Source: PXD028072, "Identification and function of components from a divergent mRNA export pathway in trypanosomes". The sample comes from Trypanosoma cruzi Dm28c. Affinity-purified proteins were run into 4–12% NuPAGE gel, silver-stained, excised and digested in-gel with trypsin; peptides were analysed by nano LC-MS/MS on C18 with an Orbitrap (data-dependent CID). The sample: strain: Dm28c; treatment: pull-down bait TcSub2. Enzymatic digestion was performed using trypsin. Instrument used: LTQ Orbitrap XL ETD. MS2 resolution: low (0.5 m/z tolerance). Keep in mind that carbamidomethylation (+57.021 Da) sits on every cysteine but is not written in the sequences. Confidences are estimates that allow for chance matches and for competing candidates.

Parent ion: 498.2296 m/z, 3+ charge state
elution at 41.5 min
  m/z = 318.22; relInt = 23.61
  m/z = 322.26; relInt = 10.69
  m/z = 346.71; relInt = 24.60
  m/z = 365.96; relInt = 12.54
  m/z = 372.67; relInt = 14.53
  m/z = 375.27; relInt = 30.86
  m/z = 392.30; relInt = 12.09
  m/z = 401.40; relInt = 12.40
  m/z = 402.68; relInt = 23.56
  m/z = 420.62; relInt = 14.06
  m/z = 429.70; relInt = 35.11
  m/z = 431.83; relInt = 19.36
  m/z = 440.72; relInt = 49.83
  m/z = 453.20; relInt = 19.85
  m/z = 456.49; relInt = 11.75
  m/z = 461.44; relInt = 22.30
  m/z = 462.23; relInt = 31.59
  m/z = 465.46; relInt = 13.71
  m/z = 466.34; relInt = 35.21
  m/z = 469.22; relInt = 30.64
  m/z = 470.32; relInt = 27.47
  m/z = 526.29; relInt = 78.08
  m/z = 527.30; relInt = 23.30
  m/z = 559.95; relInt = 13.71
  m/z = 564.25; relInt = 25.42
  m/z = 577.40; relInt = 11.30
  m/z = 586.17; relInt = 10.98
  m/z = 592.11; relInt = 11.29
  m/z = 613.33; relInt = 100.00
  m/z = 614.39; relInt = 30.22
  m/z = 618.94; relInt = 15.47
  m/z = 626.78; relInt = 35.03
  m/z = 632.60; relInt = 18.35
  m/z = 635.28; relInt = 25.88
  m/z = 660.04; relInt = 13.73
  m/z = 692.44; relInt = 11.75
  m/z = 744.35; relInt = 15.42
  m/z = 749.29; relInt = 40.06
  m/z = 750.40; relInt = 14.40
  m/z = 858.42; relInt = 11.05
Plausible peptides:
1. HTPGGGGAGGMSGFFR | confident
Chemical formula: C64H93N21O19S; Theoretical neutral mass: 1491.6677 Da; Matched intensity: 71%; Backbone bonds with an ion: 9 of 15; Taxon: Trypanosoma cruzi
Marked peaks: 318.22 (b8++ or b3-H2O), 322.26 (y2), 346.71 (b9++), 372.67 (y6++), 375.27 (b10++), 401.40 (y7++), 429.70 (y8++), 431.83 (b11-H2O++), 440.72 (b11++), 465.46 (y9++), 469.22 (y3), 526.29 (y4), 527.30 (y4 13C), 564.25 (b7), 577.40 (b14-H2O++), 586.17 (b14++), 613.33 (y5), 614.39 (y5 13C), 618.94 (y14-H2O++), 635.28 (b8), 660.04 (b15++), 692.44 (b9), 744.35 (y6), 749.29 (b10), 750.40 (b10 13C), 858.42 (y8)